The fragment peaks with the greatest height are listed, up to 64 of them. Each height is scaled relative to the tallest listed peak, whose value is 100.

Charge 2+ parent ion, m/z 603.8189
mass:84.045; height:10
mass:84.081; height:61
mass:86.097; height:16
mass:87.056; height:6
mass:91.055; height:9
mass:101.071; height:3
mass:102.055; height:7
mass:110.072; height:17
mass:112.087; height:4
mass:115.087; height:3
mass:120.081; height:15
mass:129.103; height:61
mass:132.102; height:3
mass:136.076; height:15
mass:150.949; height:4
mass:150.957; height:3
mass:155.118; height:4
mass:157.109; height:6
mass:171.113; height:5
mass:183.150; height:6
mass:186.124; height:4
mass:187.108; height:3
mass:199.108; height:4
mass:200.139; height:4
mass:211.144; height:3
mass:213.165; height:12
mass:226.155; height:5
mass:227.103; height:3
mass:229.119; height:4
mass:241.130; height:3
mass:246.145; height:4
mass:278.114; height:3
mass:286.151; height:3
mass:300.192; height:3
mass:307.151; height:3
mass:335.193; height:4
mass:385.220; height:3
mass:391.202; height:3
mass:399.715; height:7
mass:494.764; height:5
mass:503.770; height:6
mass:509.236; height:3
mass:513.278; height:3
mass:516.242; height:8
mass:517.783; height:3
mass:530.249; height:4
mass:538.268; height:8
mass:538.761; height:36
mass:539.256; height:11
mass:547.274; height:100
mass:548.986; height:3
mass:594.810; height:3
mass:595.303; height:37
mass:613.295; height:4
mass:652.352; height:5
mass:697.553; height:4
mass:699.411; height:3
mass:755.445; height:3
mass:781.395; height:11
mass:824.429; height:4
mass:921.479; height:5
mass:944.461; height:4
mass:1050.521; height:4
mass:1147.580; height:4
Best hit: REVQREYNL
Conf.: 0.99
Monoisotopic mass: 1205.6153 Da | Precursor mass error: +6.6 ppm | Backbone bonds with an ion: 8 of 8 | Protein match: FAS-associated factor 1 (FAF1, Q9UNN5) | Location: 201-209 | Organism: Homo sapiens
Peak identities:
132.102	y1
246.145	y2
921.479	y7
1050.521	y8
286.151	b2
385.220	b3
513.278	b4
335.193	b5(2+)
399.715	b6(2+)
538.268	b8(2+)
229.119	y2-NH3
652.352	b5-NH3
781.395	b6-NH3
391.202	b6-NH3(2+)
944.461	b7-NH3
594.810	prec-H2O(2+)
595.303	prec-NH3(2+)
84.045	imm E-H2O
86.097	imm L/I
87.056	imm N
101.071	imm Q
102.055	imm E
112.087	imm R-NH3
136.076	imm Y

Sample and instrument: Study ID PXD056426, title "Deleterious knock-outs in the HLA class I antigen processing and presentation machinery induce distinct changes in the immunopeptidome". The sample was obtained from Homo sapiens. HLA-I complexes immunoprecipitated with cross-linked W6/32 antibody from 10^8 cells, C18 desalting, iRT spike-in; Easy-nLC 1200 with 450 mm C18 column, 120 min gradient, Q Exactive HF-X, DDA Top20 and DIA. Conditions of this sample: strain: HAP1; material: cultured cells; extract: HLA class I immunopeptides (W6/32 immunoprecipitation). No protease was added before measurement. Method used for fragmentation: HCD.